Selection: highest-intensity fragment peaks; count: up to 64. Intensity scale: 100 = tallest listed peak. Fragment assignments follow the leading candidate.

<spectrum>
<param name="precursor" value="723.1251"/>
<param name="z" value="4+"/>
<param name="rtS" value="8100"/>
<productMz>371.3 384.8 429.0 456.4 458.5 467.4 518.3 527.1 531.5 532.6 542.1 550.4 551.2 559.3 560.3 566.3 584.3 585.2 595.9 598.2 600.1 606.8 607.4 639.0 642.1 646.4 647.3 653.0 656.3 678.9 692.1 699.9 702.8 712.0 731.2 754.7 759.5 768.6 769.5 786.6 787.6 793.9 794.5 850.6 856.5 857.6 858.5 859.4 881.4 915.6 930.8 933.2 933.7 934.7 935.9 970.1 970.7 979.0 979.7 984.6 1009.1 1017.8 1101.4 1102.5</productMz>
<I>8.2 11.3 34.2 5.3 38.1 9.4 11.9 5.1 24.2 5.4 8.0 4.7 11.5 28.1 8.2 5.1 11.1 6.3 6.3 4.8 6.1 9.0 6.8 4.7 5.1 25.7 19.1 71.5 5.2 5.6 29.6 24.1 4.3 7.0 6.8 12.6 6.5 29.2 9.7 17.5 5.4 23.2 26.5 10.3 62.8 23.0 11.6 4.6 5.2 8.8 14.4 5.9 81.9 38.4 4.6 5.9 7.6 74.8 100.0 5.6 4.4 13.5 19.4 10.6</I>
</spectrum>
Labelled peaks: b6 at 933.7; y18^2+ at 979.0; y8 at 856.5; b6 M+1 at 934.7; y8^2+ at 429.0; y13^2+ at 692.1; b5-H2O at 768.6; y5 at 559.3; y6 at 646.4; b2 at 531.5; y8 M+1 at 857.6; b5 at 786.6; y17^2+ at 930.8; b16^2+ at 1017.8; b11^2+ at 754.7; y16^2+ at 850.6; b5-H2O M+1 at 769.5; b6^2+ at 467.4; b6-H2O at 915.6; y5 M+1 at 560.3; y7 at 759.5; y18-H2O^2+ at 970.1; y9 at 984.6; b5 M+1 at 787.6; b2 M+1 at 532.6; y10^2+ at 550.4
Best hit: (tmtpro)-LLPASFPC(cam)IFGPGEDQPLSPEASR [0.99]
Mods: a TMTpro tag on the N-terminus and carbamidomethylation on C8
Formula: C124[13C]7H202N30[15N]2O39S
Backbone bonds with an ion: 12 of 23
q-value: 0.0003
From protein: 5-oxoprolinase (Oplah, Q8K010)
Residues: 401-424
Taxon: Mus musculus
Precursor neutral mass: 2888.471 Da
Stretches of unproven order: L1-L2, P3-S5, I9-G11, P12-E14, P20-R24

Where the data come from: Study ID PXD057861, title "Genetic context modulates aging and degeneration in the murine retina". Organism: Mus musculus. Sample conditions: material: retina; mixed conditions: nine mouse strains at 4, 12 and 18 months, both sexes, plus pooled carrier channel. Digestion was done with trypsin. The peptide ions were fragmented by CID; the mass spectrometer was Orbitrap Eclipse. MS2 resolution: low (0.5 m/z tolerance).